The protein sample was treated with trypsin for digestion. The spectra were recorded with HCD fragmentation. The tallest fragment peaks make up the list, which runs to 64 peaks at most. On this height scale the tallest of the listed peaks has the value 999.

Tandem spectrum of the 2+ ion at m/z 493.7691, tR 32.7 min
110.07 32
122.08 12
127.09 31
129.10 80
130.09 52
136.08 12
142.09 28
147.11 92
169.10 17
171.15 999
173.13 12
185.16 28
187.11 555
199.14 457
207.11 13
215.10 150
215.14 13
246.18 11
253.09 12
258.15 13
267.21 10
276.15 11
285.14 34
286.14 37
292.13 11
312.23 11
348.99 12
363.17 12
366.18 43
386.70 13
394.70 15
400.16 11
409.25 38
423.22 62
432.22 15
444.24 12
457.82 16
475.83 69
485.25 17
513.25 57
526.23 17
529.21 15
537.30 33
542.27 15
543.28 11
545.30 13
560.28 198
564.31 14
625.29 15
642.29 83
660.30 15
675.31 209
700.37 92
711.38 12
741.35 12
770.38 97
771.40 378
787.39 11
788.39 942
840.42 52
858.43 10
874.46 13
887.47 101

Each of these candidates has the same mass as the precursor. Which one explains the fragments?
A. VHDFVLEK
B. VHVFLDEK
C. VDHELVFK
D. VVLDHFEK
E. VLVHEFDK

It's D: VVLDHFEK.

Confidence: secure
What each peak is: 110.07 = imm(H); 129.10 = y(1)-H2O; 130.09 = y(1)-NH3; 147.11 = y(1); 171.15 = a(2); 199.14 = b(2); 253.09 = internal DH; 258.15 = y(2)-H2O; 276.15 = y(2); 285.14 = internal HF; 312.23 = b(3); 366.18 = internal LDH; 394.70 = y(6)^2; 400.16 = internal DHF; 409.25 = b(4)-H2O; 423.22 = y(3); 444.24 = y(7)^2; 485.25 = precursor-NH3^2; 513.25 = internal LDHF; 529.21 = internal DHFE; 542.27 = y(4)-H2O; 560.28 = y(4); 564.31 = b(5); 675.31 = y(5); 711.38 = b(6); 770.38 = y(6)-H2O; 788.39 = y(6); 840.42 = b(7); 887.47 = y(7)